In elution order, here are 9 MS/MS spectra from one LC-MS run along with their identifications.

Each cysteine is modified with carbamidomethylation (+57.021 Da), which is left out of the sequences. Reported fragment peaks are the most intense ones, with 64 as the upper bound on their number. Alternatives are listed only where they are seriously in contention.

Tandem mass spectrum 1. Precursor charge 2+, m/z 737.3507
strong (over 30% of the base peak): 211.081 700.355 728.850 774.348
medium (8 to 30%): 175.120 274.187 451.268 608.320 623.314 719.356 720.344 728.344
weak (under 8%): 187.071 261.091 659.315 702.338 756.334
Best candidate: EMIERDPAHYGR [highly likely, 90%]
Share of listed intensity explained: 62%
Protein match: L,D-TPase catalytic domain-containing protein (BruAb1_1142, Q57D03)
Peak labels: 175.120 = y1, 261.091 = b2, 659.315 = b5, 700.355 = y6, 728.344 = precursor-H2O++, 728.850 = precursor-H2O++ 13C, 756.334 = b6-H2O, 774.348 = b6

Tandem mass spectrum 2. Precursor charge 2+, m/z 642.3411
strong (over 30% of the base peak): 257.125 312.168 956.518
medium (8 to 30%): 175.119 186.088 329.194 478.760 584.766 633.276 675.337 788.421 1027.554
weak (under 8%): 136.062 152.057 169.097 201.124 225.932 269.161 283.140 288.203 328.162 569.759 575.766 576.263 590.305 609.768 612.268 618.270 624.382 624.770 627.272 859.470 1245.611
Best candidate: ANAAPALSANVER [almost certain, 99%]
Share of listed intensity explained: 64%
Protein match: ABC transporter, permease protein (BruAb1_0085, Q57FT2)
Peak labels: 169.097 = internal AP, 175.119 = y1, 186.088 = b2, 201.124 = internal LS, 257.125 = b3, 328.162 = b4, 478.760 = y9++, 675.337 = y6, 788.421 = y7, 859.470 = y8, 956.518 = y9, 1027.554 = y10

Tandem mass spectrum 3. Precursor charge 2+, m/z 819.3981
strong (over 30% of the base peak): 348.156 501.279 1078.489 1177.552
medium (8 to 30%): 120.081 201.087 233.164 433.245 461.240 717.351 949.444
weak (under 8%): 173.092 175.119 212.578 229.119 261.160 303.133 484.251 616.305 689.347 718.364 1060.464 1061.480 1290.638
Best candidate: AEFIVEMTTDPQTR [almost certain, 99%]
Share of listed intensity explained: 97%
Protein match: DNA repair protein RecN (recN, Q57C88)
Peak labels: 120.081 = Imm-F, 173.092 = a2, 175.119 = y1, 201.087 = b2, 229.119 = internal VE, 233.164 = internal FI-CO, 261.160 = internal FI, 348.156 = b3, 433.245 = a4, 461.240 = b4, 484.251 = y4-NH3, 501.279 = y4, 616.305 = y5, 689.347 = b6, 717.351 = y6, 949.444 = y8, 1060.464 = y9-H2O, 1078.489 = y9, 1177.552 = y10, 1290.638 = y11

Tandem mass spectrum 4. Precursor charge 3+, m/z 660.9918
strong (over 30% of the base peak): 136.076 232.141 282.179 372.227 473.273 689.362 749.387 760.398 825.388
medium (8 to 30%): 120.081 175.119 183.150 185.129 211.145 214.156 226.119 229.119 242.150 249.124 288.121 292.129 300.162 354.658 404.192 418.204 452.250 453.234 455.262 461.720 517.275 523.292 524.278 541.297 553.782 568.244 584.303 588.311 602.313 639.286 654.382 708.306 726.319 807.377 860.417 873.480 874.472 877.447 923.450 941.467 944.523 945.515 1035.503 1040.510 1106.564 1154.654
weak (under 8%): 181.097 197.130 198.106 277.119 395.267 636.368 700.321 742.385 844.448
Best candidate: QILDALDGDYQFETPQK [almost certain, 99%]
Share of listed intensity explained: 51%
Protein match: Trigger factor (tig, Q57DK9)
Peak labels: 120.081 = Imm-F, 136.076 = Imm-Y, 185.129 = internal AL, 214.156 = a2, 226.119 = internal PQ, 229.119 = internal LD, 242.150 = b2, 249.124 = internal FE-CO, 277.119 = internal FE, 292.129 = internal YQ, 372.227 = y3, 452.250 = b4-H2O, 453.234 = b4-NH3, 455.262 = y4-H2O, 473.273 = y4, 523.292 = b5-H2O, 524.278 = b5-NH3, 541.297 = b5, 568.244 = internal YQFE, 584.303 = y5-H2O, 602.313 = y5, 636.368 = b6-H2O, 654.382 = b6, 749.387 = y6, 860.417 = y7-NH3, 877.447 = y7, 923.450 = b9-H2O, 941.467 = b9, 1040.510 = y8

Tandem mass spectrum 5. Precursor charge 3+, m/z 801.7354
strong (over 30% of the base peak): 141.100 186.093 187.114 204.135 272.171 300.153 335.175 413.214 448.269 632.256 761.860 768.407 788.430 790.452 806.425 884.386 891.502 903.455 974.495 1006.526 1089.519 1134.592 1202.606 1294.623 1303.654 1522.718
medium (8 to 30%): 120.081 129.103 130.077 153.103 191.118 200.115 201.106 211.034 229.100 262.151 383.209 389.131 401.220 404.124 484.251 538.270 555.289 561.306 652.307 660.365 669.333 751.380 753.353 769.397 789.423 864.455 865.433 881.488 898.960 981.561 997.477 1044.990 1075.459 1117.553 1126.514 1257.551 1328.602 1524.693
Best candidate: NANIAAGGVLPMCQDTGTAIIMGK [almost certain, 99%]
Share of listed intensity explained: 36%
Protein match: Fumarate hydratase class I (fumB, Q57DG1)
Peak labels: 129.103 = y1-H2O, 204.135 = y2, 335.175 = y3, 389.131 = internal PMC, 404.124 = internal CQD, 413.214 = b4, 484.251 = b5, 538.270 = b6-NH3, 555.289 = b6, 652.307 = b8-NH3, 669.333 = b8, 751.380 = b9-NH3, 753.353 = y14-NH3++, 761.860 = y14++, 768.407 = b9, 790.452 = y8, 864.455 = b10-NH3, 881.488 = b10, 891.502 = y9, 1006.526 = y10, 1117.553 = y11-NH3, 1134.592 = y11, 1294.623 = y12, 1522.718 = y14

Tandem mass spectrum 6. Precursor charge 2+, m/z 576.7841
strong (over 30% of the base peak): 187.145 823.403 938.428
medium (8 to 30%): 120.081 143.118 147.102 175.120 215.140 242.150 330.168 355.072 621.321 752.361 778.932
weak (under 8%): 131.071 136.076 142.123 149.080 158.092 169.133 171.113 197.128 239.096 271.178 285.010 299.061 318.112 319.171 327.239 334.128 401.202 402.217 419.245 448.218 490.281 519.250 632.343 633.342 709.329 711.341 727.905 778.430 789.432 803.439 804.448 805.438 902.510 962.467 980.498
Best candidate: TIDAMMAMIR [almost certain, 99%]
Share of listed intensity explained: 67%
Protein match: Arginine--tRNA ligase (argS, Q57DN0)
Peak labels: 158.092 = y1-NH3, 175.120 = y1, 187.145 = a2, 197.128 = b2-H2O, 215.140 = b2, 271.178 = y2-NH3, 318.112 = internal DAM, 330.168 = b3, 334.128 = internal AMM, 401.202 = b4, 402.217 = y3-NH3, 419.245 = y3, 490.281 = y4, 621.321 = y5, 752.361 = y6, 823.403 = y7, 938.428 = y8

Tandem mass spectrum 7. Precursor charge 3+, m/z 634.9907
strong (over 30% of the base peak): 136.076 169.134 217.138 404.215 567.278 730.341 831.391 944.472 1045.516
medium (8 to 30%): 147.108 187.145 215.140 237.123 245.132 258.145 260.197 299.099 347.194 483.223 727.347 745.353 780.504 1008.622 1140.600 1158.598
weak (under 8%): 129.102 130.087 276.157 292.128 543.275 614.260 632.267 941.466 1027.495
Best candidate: LMADGGSILTLTYYGAEK [almost certain, 99%]
Share of listed intensity explained: 78%
Protein match: Enoyl-[acyl-carrier-protein] reductase [NADH] (fabI-1, Q57EU5)
Peak labels: 129.102 = y1-H2O, 130.087 = y1-NH3, 136.076 = Imm-Y, 187.145 = internal LT-CO, 215.140 = internal LT, 217.138 = a2, 245.132 = b2, 258.145 = y2-H2O, 276.157 = y2, 292.128 = internal YGA, 347.194 = y3, 404.215 = y4, 567.278 = y5, 614.260 = b7-H2O, 632.267 = b7, 727.347 = b8-H2O, 730.341 = y6, 745.353 = b8, 831.391 = y7, 941.466 = b10-H2O, 944.472 = y8, 1027.495 = y9-H2O, 1045.516 = y9, 1140.600 = y10-H2O, 1158.598 = y10

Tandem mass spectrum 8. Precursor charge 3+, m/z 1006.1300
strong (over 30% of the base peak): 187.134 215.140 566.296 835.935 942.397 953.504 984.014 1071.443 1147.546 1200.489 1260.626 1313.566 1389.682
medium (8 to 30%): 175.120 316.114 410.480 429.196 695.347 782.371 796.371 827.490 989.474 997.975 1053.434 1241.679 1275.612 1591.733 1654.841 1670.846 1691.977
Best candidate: TIASANHFFTGQGEELIEECSEYLDR [highly likely, 90%]
Share of listed intensity explained: 49%
Protein match: Xaa-Pro dipeptidyl-peptidase-like domain-containing protein (BruAb1_0938, Q57DI2)
Peak labels: 175.120 = y1, 215.140 = b2, 316.114 = internal GEE, 429.196 = internal GEEL, 566.296 = y4, 695.347 = b7, 782.371 = y6, 942.397 = y7, 989.474 = b9, 1053.434 = y8-H2O, 1071.443 = y8, 1147.546 = b11, 1200.489 = y9, 1275.612 = b12, 1313.566 = y10

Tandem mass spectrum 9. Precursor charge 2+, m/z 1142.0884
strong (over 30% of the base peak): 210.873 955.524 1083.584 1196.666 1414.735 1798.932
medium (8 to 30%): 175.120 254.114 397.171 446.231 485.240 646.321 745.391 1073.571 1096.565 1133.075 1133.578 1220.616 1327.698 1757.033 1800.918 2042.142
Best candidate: QLDGAPSSISMLQPIVEAVGDR [highly likely, 90%]
Share of listed intensity explained: 77%
Protein match: LldD, L-lactate dehydrogenase (lldD, Q579D8)
Peak labels: 175.120 = y1, 397.171 = b4-NH3, 446.231 = y4, 485.240 = b5, 646.321 = y6, 745.391 = y7, 955.524 = y9, 1083.584 = y10, 1133.075 = precursor-H2O++, 1133.578 = precursor-NH3++, 1196.666 = y11, 1327.698 = y12, 1414.735 = y13, 1798.932 = y17

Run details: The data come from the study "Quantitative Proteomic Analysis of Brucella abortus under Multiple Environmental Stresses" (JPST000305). The sample is from Brucella abortus. Sample details: strain: 104-M; material: cells. Digest: trypsin. The instrument was Q Exactive.